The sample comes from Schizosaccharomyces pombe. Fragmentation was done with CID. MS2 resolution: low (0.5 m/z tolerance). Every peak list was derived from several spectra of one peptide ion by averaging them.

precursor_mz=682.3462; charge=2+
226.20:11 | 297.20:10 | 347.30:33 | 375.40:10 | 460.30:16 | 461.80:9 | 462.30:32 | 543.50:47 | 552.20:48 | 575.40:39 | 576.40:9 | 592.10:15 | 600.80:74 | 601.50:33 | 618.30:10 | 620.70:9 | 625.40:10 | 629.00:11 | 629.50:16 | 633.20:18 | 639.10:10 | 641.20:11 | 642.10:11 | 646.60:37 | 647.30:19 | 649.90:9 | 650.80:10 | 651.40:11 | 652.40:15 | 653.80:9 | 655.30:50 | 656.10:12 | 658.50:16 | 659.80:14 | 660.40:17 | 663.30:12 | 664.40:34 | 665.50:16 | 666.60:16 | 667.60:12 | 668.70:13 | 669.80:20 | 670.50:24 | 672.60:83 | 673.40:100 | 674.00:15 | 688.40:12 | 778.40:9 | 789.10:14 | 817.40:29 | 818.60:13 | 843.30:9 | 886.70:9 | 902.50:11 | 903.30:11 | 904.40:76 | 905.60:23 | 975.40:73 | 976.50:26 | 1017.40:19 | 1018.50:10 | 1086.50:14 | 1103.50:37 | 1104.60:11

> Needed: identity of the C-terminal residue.
Arginine (R).

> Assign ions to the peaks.
347.30 y3, 462.30 y4, 575.40 y5, 688.40 y6, 817.40 y7, 904.40 y8, 975.40 y9, 1103.50 y10, 552.20 y10++, 600.80 y11++, 460.30 b4, 902.50 b8, 1017.40 b9, 1086.50 y10-NH3, 673.40 p-H2O++, 576.40 y5 13C, 818.60 y7 13C, 905.60 y8 13C, 976.50 y9 13C, 1018.50 b9 13C, 1104.60 y10 13C

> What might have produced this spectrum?
- YPQASEILDATR (0.99)